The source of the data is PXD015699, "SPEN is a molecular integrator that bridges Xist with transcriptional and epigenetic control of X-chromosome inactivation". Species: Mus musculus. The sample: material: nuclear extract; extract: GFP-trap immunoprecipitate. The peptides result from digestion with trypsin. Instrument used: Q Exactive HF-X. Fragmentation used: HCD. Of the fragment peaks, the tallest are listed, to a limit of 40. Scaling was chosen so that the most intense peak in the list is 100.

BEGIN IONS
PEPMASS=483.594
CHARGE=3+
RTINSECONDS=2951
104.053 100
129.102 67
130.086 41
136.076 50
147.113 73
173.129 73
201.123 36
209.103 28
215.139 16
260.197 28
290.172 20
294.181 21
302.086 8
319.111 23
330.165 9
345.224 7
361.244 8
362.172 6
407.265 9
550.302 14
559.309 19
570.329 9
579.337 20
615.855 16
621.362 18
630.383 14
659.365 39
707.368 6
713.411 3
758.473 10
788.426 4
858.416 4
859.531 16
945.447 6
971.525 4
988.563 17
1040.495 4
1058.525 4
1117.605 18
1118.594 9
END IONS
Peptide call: MSLEETKEQILK
P(correct): 0.99
Elemental formula: C62H109N15O22S | Cleavages seen: 9 of 11 | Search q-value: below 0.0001
Assigned peaks: 147.113 y1, 260.197 y2, 630.383 y5, 758.473 y6, 859.531 y7, 988.563 y8, 1117.605 y9, 559.309 y9^2, 615.855 y10^2, 659.365 y11^2, 129.102 y1-H2O, 130.086 y1-NH3, 971.525 y8-NH3, 550.302 y9-H2O^2, 173.129 internal SL-CO, 201.123 internal SL, 330.165 internal SLE, 104.053 imm. M